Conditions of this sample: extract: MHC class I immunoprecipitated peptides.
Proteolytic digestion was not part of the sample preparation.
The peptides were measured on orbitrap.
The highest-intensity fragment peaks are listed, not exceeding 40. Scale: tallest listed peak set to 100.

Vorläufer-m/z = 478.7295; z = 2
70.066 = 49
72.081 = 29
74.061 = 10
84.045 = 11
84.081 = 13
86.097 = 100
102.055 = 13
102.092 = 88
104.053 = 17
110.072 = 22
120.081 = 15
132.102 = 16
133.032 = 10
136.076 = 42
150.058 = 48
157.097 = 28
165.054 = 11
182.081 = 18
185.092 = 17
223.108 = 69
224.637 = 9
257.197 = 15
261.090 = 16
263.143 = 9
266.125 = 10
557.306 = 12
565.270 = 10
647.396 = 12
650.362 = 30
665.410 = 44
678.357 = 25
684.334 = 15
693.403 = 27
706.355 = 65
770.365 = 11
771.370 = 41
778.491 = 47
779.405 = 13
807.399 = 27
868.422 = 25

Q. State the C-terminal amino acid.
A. M, methionine.

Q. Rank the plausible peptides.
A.
1. SYSRALEM 0.98

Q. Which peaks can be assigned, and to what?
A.
- Imm-E-H2O, 84.045
- Imm-L/I, 86.097
- Imm-E, 102.055
- Imm-M, 104.053
- Imm-Y, 136.076
- y1, 150.058
- a2, 223.108
- y2-H2O, 261.090
- b5, 565.270
- a6, 650.362
- b6, 678.357
- y6, 706.355
- a7, 779.405
- b7, 807.399

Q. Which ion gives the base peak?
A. mz=86.097; ion=Imm-L/I; description=the immonium ion of leucine or isoleucine

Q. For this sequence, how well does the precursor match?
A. By calculation the m/z is 478.7289, which means an error of +1.2 ppm.

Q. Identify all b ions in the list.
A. b5, b6 and b7.